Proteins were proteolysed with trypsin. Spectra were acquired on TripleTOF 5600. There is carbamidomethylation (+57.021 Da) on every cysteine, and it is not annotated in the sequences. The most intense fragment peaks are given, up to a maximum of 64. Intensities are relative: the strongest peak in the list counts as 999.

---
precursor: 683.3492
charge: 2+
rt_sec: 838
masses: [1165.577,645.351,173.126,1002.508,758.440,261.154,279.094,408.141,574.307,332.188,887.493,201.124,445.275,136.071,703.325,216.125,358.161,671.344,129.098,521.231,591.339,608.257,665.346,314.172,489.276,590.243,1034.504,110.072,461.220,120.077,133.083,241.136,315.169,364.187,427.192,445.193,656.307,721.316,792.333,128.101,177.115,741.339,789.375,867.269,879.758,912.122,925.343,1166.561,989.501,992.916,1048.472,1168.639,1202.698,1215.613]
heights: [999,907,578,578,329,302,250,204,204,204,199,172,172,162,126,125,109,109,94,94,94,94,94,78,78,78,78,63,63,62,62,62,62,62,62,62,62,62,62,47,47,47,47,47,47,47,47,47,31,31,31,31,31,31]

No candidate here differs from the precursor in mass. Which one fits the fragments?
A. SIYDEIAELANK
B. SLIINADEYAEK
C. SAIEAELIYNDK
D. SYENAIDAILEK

Answer: A
Count the b and y ions that match: 12 for A, 2 for B, 0 for C and 0 for D.

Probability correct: 99%
Ions assigned: y2 (261.154); y3 (332.188); y4 (445.275); y6 (645.351); y7 (758.440); y8 (887.493); y9 (1002.508); y10 (1165.577); b2 (201.124); b3 (364.187); b5 (608.257); b9 (1034.504); y3-NH3 (315.169); y6-H2O²⁺ (314.172); b5-H2O (590.243); b6-H2O (703.325); a2 (173.126); internal-DEI (358.161); internal-YDE (408.141)